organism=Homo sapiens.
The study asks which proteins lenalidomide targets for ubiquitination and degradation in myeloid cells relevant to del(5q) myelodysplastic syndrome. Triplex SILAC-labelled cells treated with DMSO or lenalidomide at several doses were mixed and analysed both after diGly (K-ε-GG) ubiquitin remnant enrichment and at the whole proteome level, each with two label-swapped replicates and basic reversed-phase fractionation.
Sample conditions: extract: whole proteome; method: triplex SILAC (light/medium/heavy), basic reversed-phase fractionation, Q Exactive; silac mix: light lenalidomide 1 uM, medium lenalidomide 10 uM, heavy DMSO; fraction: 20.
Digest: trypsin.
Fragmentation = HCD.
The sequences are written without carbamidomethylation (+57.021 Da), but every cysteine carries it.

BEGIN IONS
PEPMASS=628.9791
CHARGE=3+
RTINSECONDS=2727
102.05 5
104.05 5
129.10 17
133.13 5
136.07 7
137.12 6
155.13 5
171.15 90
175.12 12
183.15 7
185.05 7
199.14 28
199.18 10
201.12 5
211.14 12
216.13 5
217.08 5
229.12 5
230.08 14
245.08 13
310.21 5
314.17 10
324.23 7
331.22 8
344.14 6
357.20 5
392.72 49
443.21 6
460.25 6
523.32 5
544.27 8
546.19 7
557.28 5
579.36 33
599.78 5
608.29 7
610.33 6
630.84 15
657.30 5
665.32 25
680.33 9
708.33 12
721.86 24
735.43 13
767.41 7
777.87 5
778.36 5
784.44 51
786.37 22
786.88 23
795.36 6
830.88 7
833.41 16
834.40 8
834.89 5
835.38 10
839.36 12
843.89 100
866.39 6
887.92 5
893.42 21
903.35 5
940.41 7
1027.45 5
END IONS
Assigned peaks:
175.12  y1 +R
331.22  y2 +R
784.44  y6
392.72  y6^2+
544.27  y9^2+ +GMD
608.29  y10^2+ +Q
665.32  y11^2+ +N
721.86  y12^2+ +I
786.37  y13^2+ +E
843.89  y14^2+ +D
893.42  y15^2+ +V
199.14  b2 +VV
314.17  b3 +D
443.21  b4 +E
557.28  y4-17
767.41  y6-17
599.78  y10-17^2+
777.87  y13-17^2+
834.89  y14-18^2+
835.38  y14-17^2+
171.15  a2
183.15  internal PI-28
211.14  internal PI
217.08  internal DE-28
245.08  internal DE
344.14  internal VDE
610.33  internal PINER
102.05  Imm-E
104.05  Imm-M
778.36  y13-17^2+ M+1
786.88  y13^2+ M+1
Matches: {"VVDEINQGMDPINERR": "99%"}
Modifications: none | Chemical formula: C77H129N25O28S | Calculated monoisotopic mass: 1883.9160 Da | Precursor error: -0.3 ppm | Precursor neutral mass: 1883.915 Da | Order not fixed by the main ion series: G8-D10, P11-E14